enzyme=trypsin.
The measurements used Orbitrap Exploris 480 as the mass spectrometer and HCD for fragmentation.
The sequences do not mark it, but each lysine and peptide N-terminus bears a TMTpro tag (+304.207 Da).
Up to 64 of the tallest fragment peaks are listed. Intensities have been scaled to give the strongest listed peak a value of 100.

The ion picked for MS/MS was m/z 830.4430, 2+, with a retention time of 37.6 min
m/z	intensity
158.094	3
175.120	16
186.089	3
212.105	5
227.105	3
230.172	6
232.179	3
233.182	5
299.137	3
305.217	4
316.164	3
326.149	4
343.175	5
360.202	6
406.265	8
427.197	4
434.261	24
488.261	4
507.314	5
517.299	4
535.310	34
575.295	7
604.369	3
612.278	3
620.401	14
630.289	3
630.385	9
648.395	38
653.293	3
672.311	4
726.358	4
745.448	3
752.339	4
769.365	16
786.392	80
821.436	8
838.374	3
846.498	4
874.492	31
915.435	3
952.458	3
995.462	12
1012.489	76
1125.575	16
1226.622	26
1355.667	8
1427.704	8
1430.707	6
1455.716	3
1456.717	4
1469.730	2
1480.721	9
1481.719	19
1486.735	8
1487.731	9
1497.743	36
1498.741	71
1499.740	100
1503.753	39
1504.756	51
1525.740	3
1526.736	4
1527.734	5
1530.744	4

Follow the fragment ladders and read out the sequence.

The precursor m/z of 830.4430 at charge 2+ translates to a neutral mass of 1658.871 Da.

y ions in order from the C-terminus, measured from water plus a proton (19.018):
y1 175.120: +156.102 = R
y3 360.202: +185.082 = a mass that would fit A + N, or G + Q
y4 488.261: +128.059 = Q
y5 575.295: +87.034 = S
y7 786.392: +211.097 = a mass that would fit N + P
y8 915.435: +129.043 = E
y9 1012.489: +97.054 = P
y10 1125.575: +113.086 = L/I
y11 1226.622: +101.047 = T
From the final y ion to the full peptide (MH+): 433.26 = E with the terminal +304.21

b ladder (N-terminus first), start = proton (1.007):
b1 434.261: +433.254 = E with the terminal +304.21
b2 535.310: +101.049 = T
b3 648.395: +113.085 = L/I
b4 745.448: +97.053 = P
b5 874.492: +129.044 = E

From these steps alone: ETLPE<211.097>SQ<185.082>R. Each L may be isoleucine.

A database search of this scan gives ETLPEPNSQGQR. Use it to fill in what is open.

- PN: calculated 211.096, observed 211.097
- GQ: calculated 185.080, observed 185.082
Total: 1658.855 Da calculated, 1658.871 Da from the precursor.

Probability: 0.99
Fragment ions:
786.392: y7
1012.489: y9
648.395: b3
535.310: b2
874.492: b5
1226.622: y11
434.261: b1
769.365: y7-NH3
175.120: y1
1125.575: y10
620.401: a3
995.462: y9-NH3
630.385: b3-H2O
406.265: a1
821.436: precursor-H2O(2+)
575.295: y5
360.202: y3
343.175: y3-NH3
212.105: int(PN)
507.314: a2
672.311: y6-NH3
488.261: y4
846.498: a5
305.217: whole tag
427.197: int(PNSQ)
517.299: b2-H2O
299.137: int(PNS)
612.278: int(PNSQGQ)
745.448: b4
227.105: int(PE)
158.094: y1-NH3
915.435: y8
653.293: int(PEPNSQ)
186.089: int(QG)